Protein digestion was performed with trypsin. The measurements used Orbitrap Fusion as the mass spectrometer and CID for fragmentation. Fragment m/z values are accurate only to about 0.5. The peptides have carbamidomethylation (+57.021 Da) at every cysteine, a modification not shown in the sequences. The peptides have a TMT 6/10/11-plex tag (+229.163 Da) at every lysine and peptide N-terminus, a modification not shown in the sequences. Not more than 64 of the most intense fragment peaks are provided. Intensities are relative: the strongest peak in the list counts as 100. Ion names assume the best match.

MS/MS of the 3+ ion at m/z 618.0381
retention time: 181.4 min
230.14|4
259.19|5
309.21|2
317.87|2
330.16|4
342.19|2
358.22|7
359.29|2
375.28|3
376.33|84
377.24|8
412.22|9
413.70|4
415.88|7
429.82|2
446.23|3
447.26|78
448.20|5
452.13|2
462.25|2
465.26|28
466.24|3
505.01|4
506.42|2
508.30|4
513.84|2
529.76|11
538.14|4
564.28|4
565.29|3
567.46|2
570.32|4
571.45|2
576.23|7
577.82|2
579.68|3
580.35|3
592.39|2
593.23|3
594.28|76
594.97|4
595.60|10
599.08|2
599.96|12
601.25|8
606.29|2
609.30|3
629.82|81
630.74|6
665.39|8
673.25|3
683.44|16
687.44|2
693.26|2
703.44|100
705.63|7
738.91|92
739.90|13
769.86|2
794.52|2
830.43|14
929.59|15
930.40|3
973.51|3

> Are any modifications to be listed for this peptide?
Modifications to report: none.

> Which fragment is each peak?
y1 +K: 376.33
y2 +A: 447.26
y4 +AF: 665.39
y5 +E: 794.52
b3 +NLL: 570.32
b4 +I: 683.44
b5 +F: 830.43
b6 +V: 929.59
b6++: 465.26
b7++ +E: 529.76
b9++ +EA: 629.82
b10++ +F: 703.44
b11++ +A: 738.91
y1-H2O: 358.22
y3 or b8++: 594.28
y1-H2O isotope: 359.29
y1 isotope: 377.24
y2 isotope: 448.20
b3 isotope: 571.45
b6 isotope: 930.40

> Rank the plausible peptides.
* NLLIFVEEAFAK | confident

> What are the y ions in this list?
y1, y2, y4 and y5.

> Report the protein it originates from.
Transmembrane protein (PAPYR_1423, A0ABQ8UTR9), residues 157 to 168.

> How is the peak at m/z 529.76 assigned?
The identity of the m/z 529.76 peak is b7++: the first 7 residues (NLLIFVE), charge 2+.

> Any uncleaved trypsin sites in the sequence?
No, none.